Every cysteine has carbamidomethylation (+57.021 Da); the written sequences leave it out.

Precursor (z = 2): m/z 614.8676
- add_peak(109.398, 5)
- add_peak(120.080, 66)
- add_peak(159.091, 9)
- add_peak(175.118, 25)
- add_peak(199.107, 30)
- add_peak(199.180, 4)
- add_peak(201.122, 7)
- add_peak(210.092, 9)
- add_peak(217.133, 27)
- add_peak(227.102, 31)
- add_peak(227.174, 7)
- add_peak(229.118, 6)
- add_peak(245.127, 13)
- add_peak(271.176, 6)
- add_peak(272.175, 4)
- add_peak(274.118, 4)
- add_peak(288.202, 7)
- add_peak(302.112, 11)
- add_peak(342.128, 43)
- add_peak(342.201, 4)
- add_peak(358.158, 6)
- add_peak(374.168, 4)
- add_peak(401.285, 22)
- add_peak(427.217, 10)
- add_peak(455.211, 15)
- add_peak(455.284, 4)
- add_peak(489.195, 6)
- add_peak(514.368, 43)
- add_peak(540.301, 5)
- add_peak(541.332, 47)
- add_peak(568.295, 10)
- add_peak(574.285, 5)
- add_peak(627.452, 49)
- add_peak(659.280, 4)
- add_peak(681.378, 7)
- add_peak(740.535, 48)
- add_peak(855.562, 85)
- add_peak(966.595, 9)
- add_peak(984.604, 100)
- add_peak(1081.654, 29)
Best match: FPEDLLLIIR
Match probability: 99%
Elemental formula: C59H97N13O15; Bonds covered: 9 of 9; Protein match: Uncharacterized protein LOC116300761 (LOC116300761, A0A6P8IFS6); Observed mass: 1227.721 Da; Order not shown by the fragments: none
Peak annotations:
175.118 y1
288.202 y2
401.285 y3
514.368 y4
627.452 y5
740.535 y6
855.562 y7
984.604 y8
1081.654 y9
541.332 y9(2+)
245.127 b2
374.168 b3
489.195 b4
271.176 y2-NH3
966.595 y8-H2O
217.133 a2
199.107 internal PE-CO
199.180 internal LL-CO
201.122 internal DL-CO
227.102 internal PE
227.174 internal LL
229.118 internal DL
342.128 internal PED
342.201 internal DLL
358.158 internal EDL
455.211 internal PEDL
455.284 internal DLLL
568.295 internal PEDLL
681.378 internal PEDLLL
120.080 immonium F

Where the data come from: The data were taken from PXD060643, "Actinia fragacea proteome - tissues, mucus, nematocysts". The sample was obtained from Actinia fragacea. The sample: extract: SDT buffer protein extract, trypsin digest. Digest: trypsin. Fragmentation was carried out by HCD, with Q Exactive HF as the instrument.